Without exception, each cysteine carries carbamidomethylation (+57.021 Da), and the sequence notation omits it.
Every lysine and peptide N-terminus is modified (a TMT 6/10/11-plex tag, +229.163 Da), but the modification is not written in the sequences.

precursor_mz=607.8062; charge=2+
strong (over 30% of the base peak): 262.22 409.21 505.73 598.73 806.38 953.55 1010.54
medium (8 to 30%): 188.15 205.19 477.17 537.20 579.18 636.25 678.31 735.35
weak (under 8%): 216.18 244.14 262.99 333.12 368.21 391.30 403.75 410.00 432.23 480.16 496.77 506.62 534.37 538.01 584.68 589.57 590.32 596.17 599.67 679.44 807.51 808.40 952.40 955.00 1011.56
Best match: DSFVGAFGW, very strong, 99%
Molecular formula: C56[13C]4H80N11[15N]O15
Calculated mass: 1213.5971 Da
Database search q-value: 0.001
Cleavage: one end was not made by the enzyme
Stretches of unproven order: D1-S2
What each peak is: [(205.19, "y1"), (244.14, "y2-H2O"), (262.22, "y2"), (409.21, "y3"), (432.23, "b2"), (480.16, "y4"), (537.20, "y5"), (538.01, "y5 M+1"), (579.18, "b3"), (598.73, "prec-H2O²⁺"), (636.25, "y6"), (678.31, "b4"), (679.44, "b4 M+1"), (735.35, "b5"), (806.38, "b6"), (807.51, "b6 M+1"), (953.55, "b7"), (1010.54, "b8"), (1011.56, "b8 M+1")]

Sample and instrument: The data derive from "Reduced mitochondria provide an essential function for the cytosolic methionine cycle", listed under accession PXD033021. organism=Paratrimastix pyriformis. Recorded for this sample: material: cells; tmt channels: differential centrifugation subcellular fractions (LOPIT). Peptides were produced with trypsin as the protease. Acquired on Orbitrap Fusion with CID. Fragment tolerance: 0.5 m/z.